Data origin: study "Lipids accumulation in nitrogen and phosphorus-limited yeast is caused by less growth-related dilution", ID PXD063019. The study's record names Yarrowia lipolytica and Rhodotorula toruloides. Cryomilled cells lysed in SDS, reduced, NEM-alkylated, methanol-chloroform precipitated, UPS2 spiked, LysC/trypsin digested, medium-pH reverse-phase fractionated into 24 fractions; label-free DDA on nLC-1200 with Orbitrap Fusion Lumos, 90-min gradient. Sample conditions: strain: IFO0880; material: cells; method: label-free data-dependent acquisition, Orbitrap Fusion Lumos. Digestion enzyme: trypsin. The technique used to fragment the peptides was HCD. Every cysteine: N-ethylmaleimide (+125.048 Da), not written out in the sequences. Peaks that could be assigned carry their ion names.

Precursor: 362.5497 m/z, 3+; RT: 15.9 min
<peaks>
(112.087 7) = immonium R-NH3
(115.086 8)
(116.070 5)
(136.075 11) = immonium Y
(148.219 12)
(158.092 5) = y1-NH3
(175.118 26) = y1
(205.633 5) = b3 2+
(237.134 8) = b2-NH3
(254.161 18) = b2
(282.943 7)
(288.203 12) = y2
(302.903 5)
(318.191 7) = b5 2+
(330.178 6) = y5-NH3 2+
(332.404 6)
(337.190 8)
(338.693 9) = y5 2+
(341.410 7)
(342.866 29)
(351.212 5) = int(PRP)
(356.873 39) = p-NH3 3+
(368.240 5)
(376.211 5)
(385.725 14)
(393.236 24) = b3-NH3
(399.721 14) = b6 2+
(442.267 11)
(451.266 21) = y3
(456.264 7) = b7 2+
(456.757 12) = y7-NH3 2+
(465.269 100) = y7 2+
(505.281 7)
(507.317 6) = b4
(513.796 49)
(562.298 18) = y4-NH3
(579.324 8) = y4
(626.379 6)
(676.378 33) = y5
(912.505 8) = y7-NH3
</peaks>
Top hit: RPRPQYLR
Confidence in the match: 99%
PTMs: none | Theoretical neutral mass: 1084.6254 Da | Precursor error: +1.7 ppm | Matched intensity: 69% | Bonds covered: 7 of 7 | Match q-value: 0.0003 | Observed mass: 1084.627 Da